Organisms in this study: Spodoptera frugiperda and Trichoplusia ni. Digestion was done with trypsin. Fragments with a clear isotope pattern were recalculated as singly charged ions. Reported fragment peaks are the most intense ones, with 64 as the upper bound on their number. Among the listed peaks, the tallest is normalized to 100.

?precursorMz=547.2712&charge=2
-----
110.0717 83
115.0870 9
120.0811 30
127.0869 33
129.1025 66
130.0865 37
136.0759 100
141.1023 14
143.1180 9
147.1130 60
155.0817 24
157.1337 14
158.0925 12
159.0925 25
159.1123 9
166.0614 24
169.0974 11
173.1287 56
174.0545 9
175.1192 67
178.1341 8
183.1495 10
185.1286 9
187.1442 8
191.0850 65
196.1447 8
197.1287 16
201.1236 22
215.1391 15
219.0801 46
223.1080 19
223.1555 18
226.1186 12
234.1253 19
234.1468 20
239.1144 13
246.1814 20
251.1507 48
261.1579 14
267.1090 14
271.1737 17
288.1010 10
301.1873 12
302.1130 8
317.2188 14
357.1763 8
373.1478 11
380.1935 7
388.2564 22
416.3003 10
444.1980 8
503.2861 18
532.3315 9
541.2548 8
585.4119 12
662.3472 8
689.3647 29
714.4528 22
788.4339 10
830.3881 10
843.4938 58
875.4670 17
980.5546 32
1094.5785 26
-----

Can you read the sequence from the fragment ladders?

With a charge of 2+, the precursor at m/z 547.2712 amounts to 1092.528 Da as a neutral molecule.

The y-ion series, read from the C-terminus, with a start of 19.018 (water plus a proton):
y1 147.1130: +128.0952 = K
y2 246.1814: +99.0684 = V
y3 317.2188: +71.0374 = A
y4 388.2564: +71.0376 = A
y5 503.2861: +115.0297 = D
y6 689.3647: +186.0786 = W
y7 788.4339: +99.0692 = V
y8 875.4670: +87.0331 = S
The last y ion falls 218.07 short of MH+, which corresponds to tentatively A + M(+15.99), or M + S, order unknown

That gives <gap 218.07>SVWDAAVK; these steps do not settle the rest.

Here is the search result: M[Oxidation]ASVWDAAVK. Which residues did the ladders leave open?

The gap of 218.07 is M[Oxidation]A, calculated 218.073.
Total: 1092.527 Da calculated, 1092.528 Da from the precursor.

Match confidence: 99%
Marked peaks:
129.1025,y1-H2O
130.0865,y1-NH3
147.1130,y1
155.0817,b2-CH4SO
159.0925,imm(W)
191.0850,a2
219.0801,b2
246.1814,y2
288.1010,b3-H2O
317.2188,y3
357.1763,DAAV internal
388.2564,y4
503.2861,y5
689.3647,y6
788.4339,y7
875.4670,y8